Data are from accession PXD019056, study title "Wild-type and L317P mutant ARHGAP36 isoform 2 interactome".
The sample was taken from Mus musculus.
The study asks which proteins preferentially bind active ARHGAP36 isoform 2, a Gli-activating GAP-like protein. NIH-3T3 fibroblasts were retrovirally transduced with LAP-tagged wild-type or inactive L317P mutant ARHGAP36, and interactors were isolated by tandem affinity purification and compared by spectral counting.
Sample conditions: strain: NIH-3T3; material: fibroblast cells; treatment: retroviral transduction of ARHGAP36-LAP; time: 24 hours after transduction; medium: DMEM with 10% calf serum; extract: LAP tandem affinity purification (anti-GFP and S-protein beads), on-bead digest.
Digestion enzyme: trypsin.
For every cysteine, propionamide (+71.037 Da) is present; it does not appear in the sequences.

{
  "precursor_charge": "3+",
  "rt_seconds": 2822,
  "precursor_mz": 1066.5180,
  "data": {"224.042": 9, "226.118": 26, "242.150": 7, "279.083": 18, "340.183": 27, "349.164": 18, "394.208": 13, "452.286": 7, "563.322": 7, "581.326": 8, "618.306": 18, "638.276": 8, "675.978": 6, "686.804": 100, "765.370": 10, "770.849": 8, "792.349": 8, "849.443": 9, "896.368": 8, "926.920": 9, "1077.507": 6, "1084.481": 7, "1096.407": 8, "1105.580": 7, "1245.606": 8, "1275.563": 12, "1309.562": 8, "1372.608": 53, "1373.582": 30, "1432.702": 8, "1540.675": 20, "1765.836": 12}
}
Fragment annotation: 226.118 is internal-PQ; 242.150 is b2; 340.183 is internal-PLE; 394.208 is internal-PQPA; 452.286 is b4; 563.322 is b5-18; 581.326 is b5; 618.306 is y6; 638.276 is y11(2+); 686.804 is y12(2+); 770.849 is y14(2+); 792.349 is y7; 849.443 is b8; 926.920 is y17(2+); 1275.563 is y11; 1372.608 is y12; 1540.675 is y14
Plausible peptides:
* QLPLEPGNPTGQISPQPAPPQEECPSSEAK - 0.90
Monoisotopic mass: 3196.5347 Da; Mass error: -0.8 ppm; Intensity explained: 67%; Bond coverage: 10 of 29; Protein: MAP7 domain-containing protein 1 (Map7d1, A2AJI0); Protein positions: 65-94; Neutral mass: 3196.532 Da; Residues the ladder does not order: Q1-L2, P3-L4, P6-N8, P9-I13, S14-Q16, P17-A18, P20-E23, P25-K30